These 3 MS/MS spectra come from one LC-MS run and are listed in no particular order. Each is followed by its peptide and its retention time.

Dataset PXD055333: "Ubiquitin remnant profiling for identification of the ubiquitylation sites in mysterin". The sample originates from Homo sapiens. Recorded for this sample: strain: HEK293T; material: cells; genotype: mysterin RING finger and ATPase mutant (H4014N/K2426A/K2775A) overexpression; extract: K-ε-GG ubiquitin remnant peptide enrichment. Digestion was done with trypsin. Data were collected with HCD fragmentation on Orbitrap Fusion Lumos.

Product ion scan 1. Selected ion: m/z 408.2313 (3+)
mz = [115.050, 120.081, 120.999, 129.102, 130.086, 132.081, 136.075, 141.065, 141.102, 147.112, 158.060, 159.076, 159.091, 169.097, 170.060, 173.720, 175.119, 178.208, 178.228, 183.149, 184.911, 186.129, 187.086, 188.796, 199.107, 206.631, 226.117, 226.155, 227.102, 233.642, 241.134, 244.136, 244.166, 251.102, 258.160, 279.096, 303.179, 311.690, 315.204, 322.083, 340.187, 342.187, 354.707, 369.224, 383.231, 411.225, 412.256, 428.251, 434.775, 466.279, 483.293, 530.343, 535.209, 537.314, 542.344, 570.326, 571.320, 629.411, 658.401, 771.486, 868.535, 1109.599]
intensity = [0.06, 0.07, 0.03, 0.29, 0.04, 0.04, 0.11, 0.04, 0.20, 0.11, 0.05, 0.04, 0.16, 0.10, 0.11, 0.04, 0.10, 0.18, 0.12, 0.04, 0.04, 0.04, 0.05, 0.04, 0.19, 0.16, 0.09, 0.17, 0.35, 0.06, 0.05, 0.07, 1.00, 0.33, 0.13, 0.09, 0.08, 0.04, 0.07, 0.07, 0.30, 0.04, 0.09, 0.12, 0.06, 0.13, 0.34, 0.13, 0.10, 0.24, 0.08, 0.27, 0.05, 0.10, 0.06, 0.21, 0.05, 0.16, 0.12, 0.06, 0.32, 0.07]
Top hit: PELAK[GG]SAPAPK (very strong)
Annotation:
  244.166 y2
  227.102 b2
  412.256 y4
  340.187 b3
  129.102 y1-H2O
  570.326 y6
  199.107 a2
  226.155 y2-H2O
  206.631 y4 2+
  411.225 b4
  147.112 y1
  483.293 y5
  315.204 y3
  383.231 a4
  130.086 y1-NH3
RT: 39.0 min

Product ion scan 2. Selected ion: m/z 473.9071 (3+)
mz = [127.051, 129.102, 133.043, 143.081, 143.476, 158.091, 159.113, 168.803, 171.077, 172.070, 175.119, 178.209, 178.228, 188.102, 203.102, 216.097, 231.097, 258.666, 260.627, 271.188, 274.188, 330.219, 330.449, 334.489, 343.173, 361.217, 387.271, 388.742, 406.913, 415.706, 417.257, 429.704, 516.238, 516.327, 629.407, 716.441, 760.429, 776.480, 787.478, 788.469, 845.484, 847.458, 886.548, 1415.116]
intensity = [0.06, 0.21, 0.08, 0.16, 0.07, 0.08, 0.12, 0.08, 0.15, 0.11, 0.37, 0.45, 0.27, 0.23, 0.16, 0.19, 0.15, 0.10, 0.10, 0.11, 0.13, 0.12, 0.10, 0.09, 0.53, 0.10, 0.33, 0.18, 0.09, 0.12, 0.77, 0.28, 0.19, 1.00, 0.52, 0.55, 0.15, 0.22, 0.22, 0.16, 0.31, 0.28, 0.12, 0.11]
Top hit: NTETEESLVK[GG]R (very strong)
Annotation:
  516.327 y3
  417.257 y2
  716.441 y5
  629.407 y4
  175.119 y1
  845.484 y6
  188.102 a2
  216.097 b2
  203.102 TE-CO internal
  231.097 TE internal
  258.666 y3 2+
  158.091 y1-NH3
RT: 40.5 min

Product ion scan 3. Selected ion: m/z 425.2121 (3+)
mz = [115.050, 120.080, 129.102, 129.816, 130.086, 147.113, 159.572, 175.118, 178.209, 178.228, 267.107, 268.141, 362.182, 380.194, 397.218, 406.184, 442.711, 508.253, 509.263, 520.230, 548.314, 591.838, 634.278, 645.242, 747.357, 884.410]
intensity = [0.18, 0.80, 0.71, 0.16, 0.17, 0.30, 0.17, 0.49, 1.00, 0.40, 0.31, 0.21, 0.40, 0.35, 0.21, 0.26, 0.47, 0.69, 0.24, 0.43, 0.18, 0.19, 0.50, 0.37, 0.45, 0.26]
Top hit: FK[GG]HINNC[Carbamidomethyl]AR (very strong)
Annotation:
  120.080 F immonium
  634.278 y5
  175.118 y1
  442.711 y7 2+
  747.357 y6
  520.230 y4
  884.410 y7
  406.184 y3
  509.263 b3-H2O
RT: 31.4 min